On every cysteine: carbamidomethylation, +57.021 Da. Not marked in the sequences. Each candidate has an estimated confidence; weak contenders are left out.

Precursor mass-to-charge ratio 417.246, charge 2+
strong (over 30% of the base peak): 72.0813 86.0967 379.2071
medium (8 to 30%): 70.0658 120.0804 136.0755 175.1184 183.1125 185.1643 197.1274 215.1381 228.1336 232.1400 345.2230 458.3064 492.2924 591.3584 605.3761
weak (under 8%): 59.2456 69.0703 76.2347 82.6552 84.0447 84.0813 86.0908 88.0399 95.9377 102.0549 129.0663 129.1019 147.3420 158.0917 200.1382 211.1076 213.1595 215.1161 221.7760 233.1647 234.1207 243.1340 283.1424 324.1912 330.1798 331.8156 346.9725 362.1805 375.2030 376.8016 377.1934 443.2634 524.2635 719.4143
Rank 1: EIVIFGR
Chance of being right: 99%
Chemical formula: C39H64N10O10
Calculated monoisotopic mass: 832.4807 Da
Matched intensity: 63%
Protein match: Spermatogenesis-associated protein 20-like TRX domain-containing protein (BATR1942_18470, A0ABM5M3A2)
Position in protein: 604-610
Organism: Bacillus atrophaeus
Residues whose order the peaks leave open: E1-I2
Peak assignments: 175.1184 = y1, 232.1400 = y2, 379.2071 = y3, 492.2924 = y4, 591.3584 = y5, 243.1340 = b2, 158.0917 = y1-NH3, 215.1161 = y2-NH3, 362.1805 = y3-NH3, 324.1912 = b3-H2O, 102.0549 = a1, 215.1381 = a2, 185.1643 = int. IV-CO, 213.1595 = int. IV, 72.0813 = Imm-V, 84.0447 = Imm-E-H2O, 86.0967 = Imm-L/I, 120.0804 = Imm-F

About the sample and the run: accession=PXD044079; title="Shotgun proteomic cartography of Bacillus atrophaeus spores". The sample was taken from Bacillus atrophaeus ATCC 9372. Sample conditions: strain: ATCC 9372; material: spores; extract: SDS-PAGE single band, trypsin digest. The protein sample was treated with trypsin for digestion. The instrument was Q Exactive HF.